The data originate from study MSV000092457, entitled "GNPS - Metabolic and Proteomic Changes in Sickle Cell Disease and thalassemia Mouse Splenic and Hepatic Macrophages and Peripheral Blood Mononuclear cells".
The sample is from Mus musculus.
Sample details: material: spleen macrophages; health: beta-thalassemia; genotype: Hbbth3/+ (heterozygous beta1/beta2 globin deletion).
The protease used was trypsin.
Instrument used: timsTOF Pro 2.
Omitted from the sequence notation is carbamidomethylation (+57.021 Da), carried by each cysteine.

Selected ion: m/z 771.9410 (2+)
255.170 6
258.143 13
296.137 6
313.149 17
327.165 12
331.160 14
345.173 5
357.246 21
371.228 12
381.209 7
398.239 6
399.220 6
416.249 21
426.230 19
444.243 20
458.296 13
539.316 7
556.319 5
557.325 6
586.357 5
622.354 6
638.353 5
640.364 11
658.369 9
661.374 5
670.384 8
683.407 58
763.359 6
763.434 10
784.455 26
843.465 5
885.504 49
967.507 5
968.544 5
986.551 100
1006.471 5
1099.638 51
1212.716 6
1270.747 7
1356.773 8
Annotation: 357.246 is y3 +PIK, 458.296 is y4 +T, 586.357 is y5 +Q, 683.407 is y6 +P, 784.455 is y7 +T, 885.504 is y8 +T, 986.551 is y9 +T, 1099.638 is y10 +L, 1212.716 is y11 +L, 1356.773 is y13 +SG, 331.160 is b4, 444.243 is b5 +L, 557.325 is b6 +L, 658.369 is b7 +T, 968.544 is y9-H2O, 670.384 is y13-NH3++, 313.149 is b4-H2O, 426.230 is b5-H2O, 539.316 is b6-H2O, 640.364 is b7-H2O, 416.249 is a5, 763.434 is p-NH3++, 258.143 is SGL internal, 327.165 is TPQ internal, 371.228 is SGLL internal
Candidate: SVSGLLTTTPQTPIK
Est. probability: 99%
Molecular formula: C68H119N17O23
Calculated mass: 1541.8665 Da
Precursor error: +0.6 ppm
Bonds covered: 10 of 14
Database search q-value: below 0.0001
Organism: Mus musculus
Stretches of unproven order: S1-V2, S3-G4, P13-K15